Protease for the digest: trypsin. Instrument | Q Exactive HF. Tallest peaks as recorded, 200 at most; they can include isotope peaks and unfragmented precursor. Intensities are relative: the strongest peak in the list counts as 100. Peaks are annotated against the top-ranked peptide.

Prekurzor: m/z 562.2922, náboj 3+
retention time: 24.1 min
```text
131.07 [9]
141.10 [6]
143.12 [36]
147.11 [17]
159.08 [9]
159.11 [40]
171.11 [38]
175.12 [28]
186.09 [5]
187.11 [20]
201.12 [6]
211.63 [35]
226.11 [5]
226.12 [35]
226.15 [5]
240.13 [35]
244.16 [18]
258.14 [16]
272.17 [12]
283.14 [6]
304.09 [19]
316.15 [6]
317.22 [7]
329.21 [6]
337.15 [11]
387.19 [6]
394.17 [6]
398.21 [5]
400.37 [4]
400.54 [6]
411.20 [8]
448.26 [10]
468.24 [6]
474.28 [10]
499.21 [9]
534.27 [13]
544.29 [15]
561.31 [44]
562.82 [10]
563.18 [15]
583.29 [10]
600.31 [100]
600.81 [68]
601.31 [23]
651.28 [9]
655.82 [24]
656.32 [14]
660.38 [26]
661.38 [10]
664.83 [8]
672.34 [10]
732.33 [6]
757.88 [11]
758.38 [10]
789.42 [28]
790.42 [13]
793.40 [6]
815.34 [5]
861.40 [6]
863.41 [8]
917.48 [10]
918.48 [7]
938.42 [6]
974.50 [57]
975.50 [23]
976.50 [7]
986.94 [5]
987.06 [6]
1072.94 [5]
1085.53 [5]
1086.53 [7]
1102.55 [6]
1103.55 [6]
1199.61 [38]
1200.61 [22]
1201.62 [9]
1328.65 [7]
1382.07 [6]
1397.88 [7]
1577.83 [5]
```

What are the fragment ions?
175.12	y(1)
474.28	y(4)
660.38	y(6)
789.42	y(7)
917.48	y(8)
974.50	y(9)
1102.55	y(10)
1199.61	y(11)
600.31	y(11)^2
1328.65	y(12)
664.83	y(12)^2
757.88	y(14)^2
793.40	y(15)^2
171.11	b(2)
258.14	b(3)
1085.53	y(10)-NH3
655.82	y(12)-H2O^2
240.13	b(3)-H2O
468.24	b(5)-H2O
143.12	a(2)
159.08	int. AS
159.11	int. SV-CO
186.09	int. QG
187.11	int. SV
226.12	int. PQ
283.14	int. PQG
316.15	int. SVE
387.19	int. ASVE
411.20	int. PQGQ
600.81	y(11)^2+i
601.31	y(11)^2+2i
656.32	y(12)-H2O^2+i
661.38	y(6)+i
758.38	y(14)^2+i
790.42	y(7)+i
918.48	y(8)+i
975.50	y(9)+i
976.50	y(9)+2i
1103.55	y(10)+i
1200.61	y(11)+i
1201.62	y(11)+2i

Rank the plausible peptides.
* VASVEPQGQEVSGNKR | 0.99

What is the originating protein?
Myomegalin (Pde4dip, Q80YT7), residues 843 to 858.